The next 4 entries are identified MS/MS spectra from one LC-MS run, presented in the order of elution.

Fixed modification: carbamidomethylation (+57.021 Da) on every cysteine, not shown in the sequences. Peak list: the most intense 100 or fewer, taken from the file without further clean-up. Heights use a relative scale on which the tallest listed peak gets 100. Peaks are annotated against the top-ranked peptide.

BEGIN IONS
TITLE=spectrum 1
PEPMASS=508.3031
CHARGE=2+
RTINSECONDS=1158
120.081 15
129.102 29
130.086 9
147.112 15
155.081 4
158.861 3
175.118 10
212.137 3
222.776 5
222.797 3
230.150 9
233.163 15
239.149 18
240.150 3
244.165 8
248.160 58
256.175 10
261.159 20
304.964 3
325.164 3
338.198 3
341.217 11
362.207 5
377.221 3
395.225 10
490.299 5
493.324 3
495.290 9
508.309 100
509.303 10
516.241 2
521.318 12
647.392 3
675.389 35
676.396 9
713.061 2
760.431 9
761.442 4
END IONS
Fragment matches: [(147.112, "y1+ +K"), (244.165, "y2+ +P"), (341.217, "y3+ +P"), (495.290, "y5+ +PG"), (760.431, "y8+ +PPA"), (256.175, "b2+ +VR"), (521.318, "b5+ +PPA"), (261.159, "b5++"), (675.389, "b7+ +PG"), (338.198, "b7++"), (129.102, "y1-H2O+"), (130.086, "y1-NH3+"), (239.149, "b2-NH3+"), (493.324, "a5+"), (647.392, "a7+"), (155.081, "internal-PG"), (240.150, "b2-NH3+ M+1"), (676.396, "b7+ M+1")]
First choice: VRPPAPGPPK
Est. probability: 99%
Error: -5.7 ppm | Explained intensity: 44%

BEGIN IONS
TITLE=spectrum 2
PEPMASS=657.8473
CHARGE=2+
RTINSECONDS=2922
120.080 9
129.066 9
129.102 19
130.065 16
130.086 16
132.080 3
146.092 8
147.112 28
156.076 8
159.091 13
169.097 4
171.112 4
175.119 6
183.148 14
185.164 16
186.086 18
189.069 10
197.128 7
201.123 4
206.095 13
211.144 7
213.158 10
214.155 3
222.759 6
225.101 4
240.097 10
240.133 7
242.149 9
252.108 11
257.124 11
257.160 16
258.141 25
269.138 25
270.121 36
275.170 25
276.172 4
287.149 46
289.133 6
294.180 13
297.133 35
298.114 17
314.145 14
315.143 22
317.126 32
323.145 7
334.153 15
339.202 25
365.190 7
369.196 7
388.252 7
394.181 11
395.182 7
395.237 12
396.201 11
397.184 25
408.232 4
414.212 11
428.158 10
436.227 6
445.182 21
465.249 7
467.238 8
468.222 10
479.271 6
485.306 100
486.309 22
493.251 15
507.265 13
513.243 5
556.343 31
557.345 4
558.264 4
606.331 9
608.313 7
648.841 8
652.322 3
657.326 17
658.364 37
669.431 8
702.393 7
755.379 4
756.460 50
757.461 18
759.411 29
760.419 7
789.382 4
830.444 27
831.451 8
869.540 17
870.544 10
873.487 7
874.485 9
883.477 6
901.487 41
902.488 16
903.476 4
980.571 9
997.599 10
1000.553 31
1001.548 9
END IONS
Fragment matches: [(147.112, "y1+ +K"), (294.180, "y2+ +F"), (702.393, "y6+"), (759.411, "y7+ +G"), (830.444, "y8+ +A"), (901.487, "y9+ +A"), (1000.553, "y10+ +V"), (315.143, "b2+ +QW"), (414.212, "b3+ +V"), (129.102, "y1-H2O+"), (130.086, "y1-NH3+"), (276.172, "y2-H2O+"), (883.477, "y9-H2O+"), (297.133, "b2-H2O+"), (298.114, "b2-NH3+"), (396.201, "b3-H2O+"), (397.184, "b3-NH3+"), (467.238, "b4-H2O+"), (468.222, "b4-NH3+"), (652.322, "b7-H2O+"), (789.382, "b8-H2O+"), (287.149, "a2+"), (648.841, "precursor-H2O++"), (186.086, "internal-AGG"), (242.149, "internal-VAA"), (252.108, "internal-GGH"), (257.124, "internal-AAGG"), (323.145, "internal-AGGH"), (365.190, "internal-GGHI"), (120.080, "imm F"), (159.091, "imm W"), (760.419, "y7+ M+1"), (831.451, "y8+ M+1"), (902.488, "y9+ M+1"), (1001.548, "y10+ M+1")]
First choice: QWVAAGGHITFK
Est. probability: 99%
Error: -6.1 ppm | Explained intensity: 38%
Likely interfering peptide: MGQQISLAPIQK (2+, m/z 657.36): b2+ 189.069, y2+ 275.170, b3+ 317.126, y3+ 388.252, b4+ 445.182, y4+ 485.306, y5+ 556.343, b5+ 558.264, y6+ 669.431, y7+ 756.460, y8+ 869.540, y9+ 997.599

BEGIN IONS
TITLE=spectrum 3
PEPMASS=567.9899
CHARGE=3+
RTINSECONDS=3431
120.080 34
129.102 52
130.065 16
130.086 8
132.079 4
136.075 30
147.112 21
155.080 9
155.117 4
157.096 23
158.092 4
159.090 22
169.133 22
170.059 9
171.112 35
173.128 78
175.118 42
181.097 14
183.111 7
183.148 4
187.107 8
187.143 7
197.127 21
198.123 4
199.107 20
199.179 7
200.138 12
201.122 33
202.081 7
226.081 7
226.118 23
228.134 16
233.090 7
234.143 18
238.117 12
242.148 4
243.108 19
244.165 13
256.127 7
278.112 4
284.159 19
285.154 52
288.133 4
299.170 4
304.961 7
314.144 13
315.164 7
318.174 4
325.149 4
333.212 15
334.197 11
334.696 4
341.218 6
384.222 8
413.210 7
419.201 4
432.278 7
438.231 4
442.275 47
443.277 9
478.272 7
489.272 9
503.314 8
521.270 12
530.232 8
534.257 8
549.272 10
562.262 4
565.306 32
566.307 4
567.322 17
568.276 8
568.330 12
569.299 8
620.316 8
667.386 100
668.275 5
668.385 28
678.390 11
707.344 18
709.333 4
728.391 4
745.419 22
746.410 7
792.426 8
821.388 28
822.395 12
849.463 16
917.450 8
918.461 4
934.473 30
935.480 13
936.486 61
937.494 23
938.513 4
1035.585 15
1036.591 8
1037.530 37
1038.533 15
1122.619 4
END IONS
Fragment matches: [(175.118, "y1+ +R"), (442.275, "y4+ +PVA"), (334.197, "y6++ +PQ"), (1122.619, "y11+"), (157.096, "b2+ +GV"), (285.154, "b3+ +Q"), (384.222, "b4+ +V"), (1035.585, "b11+"), (158.092, "y1-NH3+"), (746.410, "b8-H2O+"), (129.102, "a2+"), (238.117, "internal-PGT-H2O"), (256.127, "internal-PGT"), (284.159, "internal-PVS"), (438.231, "internal-PVSPG"), (334.696, "y6++ M+1"), (443.277, "y4+ M+1"), (1036.591, "b11+ M+1")]
First choice: GVQVPVSPGTIPQPVAR
Est. probability: 99%
Error: -5.6 ppm | Explained intensity: 21%
Likely interfering peptide: WTNQLNSLNQAVVSK (3+, m/z 567.97): y1+ 147.112, y2+ 234.143, b2+ 288.133, y3+ 333.212, y4+ 432.278, y5+ 503.314, b4+ 530.232, y7+ 745.419

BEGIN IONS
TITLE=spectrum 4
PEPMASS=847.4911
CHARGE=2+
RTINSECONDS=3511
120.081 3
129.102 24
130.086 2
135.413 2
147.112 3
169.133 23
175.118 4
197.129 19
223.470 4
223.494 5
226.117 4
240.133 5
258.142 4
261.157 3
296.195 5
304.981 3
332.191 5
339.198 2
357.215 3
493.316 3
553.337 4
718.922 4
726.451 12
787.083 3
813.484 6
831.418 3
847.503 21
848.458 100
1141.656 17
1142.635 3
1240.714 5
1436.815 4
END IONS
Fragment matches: [(147.112, "y1+ +K"), (261.157, "y2+ +N"), (332.191, "y3+ +A"), (726.451, "y7+"), (813.484, "y8+ +S"), (1141.656, "y12+"), (1240.714, "y13+ +V"), (1436.815, "y15+ +PV"), (718.922, "y15++"), (258.142, "b2+ +KE"), (553.337, "b5+ +PVV"), (129.102, "y1-H2O+"), (130.086, "y1-NH3+"), (240.133, "b2-H2O+"), (296.195, "internal-PVV")]
First choice: KEPVVGGTLSPLALANK
Est. probability: 99%
Error: -5.8 ppm | Explained intensity: 33%

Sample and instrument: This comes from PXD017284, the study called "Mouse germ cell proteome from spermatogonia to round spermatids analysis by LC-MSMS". Sampled organism(s): Mus musculus. Conditions of this sample: material: male germ cells; fraction: fraction 5. Protease for the digest: trypsin. MS2 spectra: HCD, acquired on Q Exactive HF.